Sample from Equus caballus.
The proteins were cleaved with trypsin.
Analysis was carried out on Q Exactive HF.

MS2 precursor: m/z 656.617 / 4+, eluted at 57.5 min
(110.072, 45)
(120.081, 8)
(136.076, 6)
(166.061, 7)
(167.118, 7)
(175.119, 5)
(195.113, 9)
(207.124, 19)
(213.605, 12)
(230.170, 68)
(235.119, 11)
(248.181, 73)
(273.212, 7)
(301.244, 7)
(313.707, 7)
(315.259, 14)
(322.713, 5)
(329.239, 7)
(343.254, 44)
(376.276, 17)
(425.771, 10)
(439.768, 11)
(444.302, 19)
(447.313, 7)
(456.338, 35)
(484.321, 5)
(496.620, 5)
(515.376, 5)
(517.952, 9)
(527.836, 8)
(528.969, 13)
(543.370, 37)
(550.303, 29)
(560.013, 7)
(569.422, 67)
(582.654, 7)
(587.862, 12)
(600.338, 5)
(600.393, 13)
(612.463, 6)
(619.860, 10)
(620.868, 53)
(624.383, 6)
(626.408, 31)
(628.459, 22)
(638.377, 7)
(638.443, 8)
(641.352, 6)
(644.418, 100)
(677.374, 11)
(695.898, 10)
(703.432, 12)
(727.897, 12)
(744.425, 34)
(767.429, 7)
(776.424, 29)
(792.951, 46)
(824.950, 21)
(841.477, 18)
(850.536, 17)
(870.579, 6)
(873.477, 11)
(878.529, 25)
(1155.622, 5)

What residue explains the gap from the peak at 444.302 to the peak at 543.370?
Between the peaks lies a gap of 99.068, matching valine (V), for which the residue mass is 99.068.

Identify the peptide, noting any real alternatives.
[+229.1629]-LTVTPHPPPTDTTLRPM[+15.9949]FK[+229.1629] (prob. 99%)

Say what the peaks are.
imm(H) (110.072), imm(F) (120.081), internal-PP-CO (167.118), internal-PP (195.113), internal-PH-CO (207.124), tag ion (230.170), internal-PH (235.119), a1+ (315.259), b1+ (343.254), y1+ (376.276), b6++ (439.768), b2+ (444.302), a3+ (515.376), y11+++ (517.952), b3+ (543.370), y12+++ (550.303), y13+++ (582.654), y8-CH4SO++ (587.862), y8++ (619.860), b4-H2O+ (626.408), b4+ (644.418), y9++ (677.374), y10-CH4SO++ (695.898), y4-CH4SO+ (703.432), y10++ (727.897), y11-CH4SO++ (744.425), y4+ (767.429), y11++ (776.424), y12-CH4SO++ (792.951), y12++ (824.950), y13-CH4SO++ (841.477), a6+ (850.536), y13++ (873.477), b6+ (878.529)

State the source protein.
Titin (TTN, A0A5F5PKC5), residues 32670 to 32688.